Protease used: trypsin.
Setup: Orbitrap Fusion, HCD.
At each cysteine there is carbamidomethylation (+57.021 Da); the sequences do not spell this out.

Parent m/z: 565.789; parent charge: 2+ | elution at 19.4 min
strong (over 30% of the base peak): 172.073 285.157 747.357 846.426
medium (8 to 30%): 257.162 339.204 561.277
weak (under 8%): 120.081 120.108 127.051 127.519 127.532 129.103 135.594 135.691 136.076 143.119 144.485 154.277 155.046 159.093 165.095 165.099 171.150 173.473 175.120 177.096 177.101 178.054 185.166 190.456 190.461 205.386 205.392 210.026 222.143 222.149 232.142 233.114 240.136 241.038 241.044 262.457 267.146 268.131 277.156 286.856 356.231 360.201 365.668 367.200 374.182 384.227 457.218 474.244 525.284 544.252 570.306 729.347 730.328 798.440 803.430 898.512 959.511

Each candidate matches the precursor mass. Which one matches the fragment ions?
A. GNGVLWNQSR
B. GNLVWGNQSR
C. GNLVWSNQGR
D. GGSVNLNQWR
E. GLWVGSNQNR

Option: C; peptide: GNLVWSNQGR.

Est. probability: 0.99
Ions assigned: 155.046 is b2-NH3; 159.093 is W immonium; 172.073 is b2; 175.120 is y1; 232.142 is y2; 257.162 is a3; 267.146 is b3-H2O; 268.131 is b3-NH3; 285.157 is b3; 356.231 is a4; 360.201 is y3; 365.668 is y6-NH3++; 367.200 is b4-NH3; 374.182 is y6++; 384.227 is b4; 457.218 is y4-NH3; 474.244 is y4; 544.252 is y5-NH3; 561.277 is y5; 570.306 is b5; 729.347 is y6-H2O; 730.328 is y6-NH3; 747.357 is y6; 846.426 is y7; 959.511 is y8